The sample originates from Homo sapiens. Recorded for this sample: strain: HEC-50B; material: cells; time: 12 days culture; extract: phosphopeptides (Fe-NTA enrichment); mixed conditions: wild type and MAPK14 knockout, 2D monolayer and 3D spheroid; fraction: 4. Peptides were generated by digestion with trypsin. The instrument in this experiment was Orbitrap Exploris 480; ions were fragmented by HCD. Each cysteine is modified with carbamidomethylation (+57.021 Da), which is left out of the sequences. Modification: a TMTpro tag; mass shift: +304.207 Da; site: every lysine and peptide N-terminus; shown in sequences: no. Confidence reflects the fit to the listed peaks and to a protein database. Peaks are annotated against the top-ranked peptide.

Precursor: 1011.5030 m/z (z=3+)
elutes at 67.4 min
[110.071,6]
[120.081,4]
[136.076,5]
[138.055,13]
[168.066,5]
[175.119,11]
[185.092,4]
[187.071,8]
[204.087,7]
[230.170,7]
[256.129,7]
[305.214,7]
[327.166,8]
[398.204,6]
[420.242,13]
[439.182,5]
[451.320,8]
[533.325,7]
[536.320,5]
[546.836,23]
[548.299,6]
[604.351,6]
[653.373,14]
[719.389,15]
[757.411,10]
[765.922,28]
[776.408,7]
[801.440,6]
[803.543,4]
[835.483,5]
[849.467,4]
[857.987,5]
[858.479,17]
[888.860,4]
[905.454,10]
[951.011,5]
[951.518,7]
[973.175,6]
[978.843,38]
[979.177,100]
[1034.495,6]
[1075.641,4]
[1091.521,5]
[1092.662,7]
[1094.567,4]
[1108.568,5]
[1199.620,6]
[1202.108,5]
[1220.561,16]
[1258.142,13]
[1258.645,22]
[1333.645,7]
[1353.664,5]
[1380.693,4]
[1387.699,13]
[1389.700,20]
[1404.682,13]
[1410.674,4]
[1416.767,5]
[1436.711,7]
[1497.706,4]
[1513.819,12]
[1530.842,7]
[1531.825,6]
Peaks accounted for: 979.177 = p-H3PO4 3+ isotope | 978.843 = p-H3PO4 3+ | 765.922 = y14-H3PO4 2+ | 546.836 = y10-H3PO4 2+ | 1258.645 = y24-H3PO4 2+ isotope | 1220.561 = b9 | 719.389 = b4 | 653.373 = y6-H3PO4 | 420.242 = b1 | 1258.142 = y24-H3PO4 2+ | 1404.682 = b11 | 175.119 = y1 | 905.454 = b6 | 187.071 = internal GE | 1092.662 = y10-H3PO4 | 951.518 = y18-H3PO4 2+ isotope | 305.214 = cleaved tag | 1530.842 = y14-H3PO4 | 776.408 = b5 | 533.325 = b2 | 1333.645 = b10 | 604.351 = y11-H3PO4 2+ | 1034.495 = b7 | 801.440 = y15-H3PO4 2+ | 1091.521 = b8 | 1108.568 = y21-H3PO4 2+ | 951.011 = y18-H3PO4 2+ | 439.182 = internal PPED | 857.987 = y16-H3PO4 2+ | 1380.693 = b24-H3PO4 2+
Match: DLGEGEEGELAPPEDLLGRPQALS[Phospho]R - near certain, 99%
Modified residues: phosphorylation on S24; Error: +1.6 ppm; Share of listed intensity explained: 64%; Source protein: Reticulophagy regulator 2 (RETREG2, Q8NC44); Residues: 356-380; Species: Homo sapiens; Measured neutral mass: 3031.487 Da; Residues the ladder does not order: G3-E4, P12-S24